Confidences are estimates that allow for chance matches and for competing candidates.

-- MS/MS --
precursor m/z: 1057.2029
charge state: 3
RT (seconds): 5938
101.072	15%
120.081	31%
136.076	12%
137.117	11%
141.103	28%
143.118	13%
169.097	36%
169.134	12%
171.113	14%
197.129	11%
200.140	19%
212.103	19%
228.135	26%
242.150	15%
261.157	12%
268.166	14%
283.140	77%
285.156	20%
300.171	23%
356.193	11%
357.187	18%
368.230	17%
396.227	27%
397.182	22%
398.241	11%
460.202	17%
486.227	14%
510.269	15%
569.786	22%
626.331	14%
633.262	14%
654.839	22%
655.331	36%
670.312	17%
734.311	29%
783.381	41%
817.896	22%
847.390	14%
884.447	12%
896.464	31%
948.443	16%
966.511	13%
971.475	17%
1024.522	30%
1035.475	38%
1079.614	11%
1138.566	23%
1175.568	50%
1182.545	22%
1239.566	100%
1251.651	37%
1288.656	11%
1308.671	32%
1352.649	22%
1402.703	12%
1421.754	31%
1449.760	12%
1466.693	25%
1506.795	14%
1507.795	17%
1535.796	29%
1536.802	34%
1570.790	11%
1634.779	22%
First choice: FQEHLQLQNLGINPANIGFSTLTM[Oxidation]ESDK[Label:13C(6)15N(2)] (confidence 0.90)
Error: +7.2 ppm
Bond coverage: 19 of 27
Protein: Clathrin heavy chain 1 (CLTC, Q00610)
Protein positions: 9-36
Observed mass: 3168.587 Da
Order taken from the database: F1-Q6, P14-A15, S26-K28
Labelled peaks: 357.187 y3 +SDK[Label:13C(6)15N(2)], 486.227 y4 +E, 633.262 y5 +M[Oxidation], 734.311 y6 +T, 847.390 y7 +L, 948.443 y8 +T, 1035.475 y9 +S, 1182.545 y10 +F, 1239.566 y11 +G, 1352.649 y12 +I, 1466.693 y13 +N, 1634.779 y15 +PA, 817.896 y15++, 783.381 b6, 896.464 b7 +L, 1024.522 b8 +Q, 1138.566 b9 +N, 569.786 b9++, 1251.651 b10 +L, 626.331 b10++, 1308.671 b11 +G, 654.839 b11++, 1421.754 b12 +I, 1535.796 b13 +N, 137.117 y1-H2O, 670.312 y6-CH4SO, 884.447 y8-CH4SO, 971.475 y9-CH4SO, 1175.568 y11-CH4SO, 1288.656 y12-CH4SO, 1402.703 y13-CH4SO, 1570.790 y15-CH4SO, 1507.795 a13, 141.103 internal PA-CO, 143.118 internal LG-CO, 169.097 internal PA, 171.113 internal LG, 200.140 internal NL-CO, 212.103 internal NP, 228.135 internal NL, 242.150 internal LQ, 283.140 internal NPA, 285.156 internal NLG, 356.193 internal LQN, 396.227 internal INPA, 397.182 internal NPAN, 398.241 internal NLGI, 101.072 immonium Q, 120.081 immonium F, 1536.802 b13 M+1

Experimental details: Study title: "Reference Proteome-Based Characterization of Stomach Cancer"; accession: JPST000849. Sample from Homo sapiens. Sample conditions: strain: SNU-1; material: cells; health: stomach cancer; fraction: fraction 7. Peptides were produced with trypsin as the protease. Acquisition details: instrument Q Exactive, fragmentation HCD.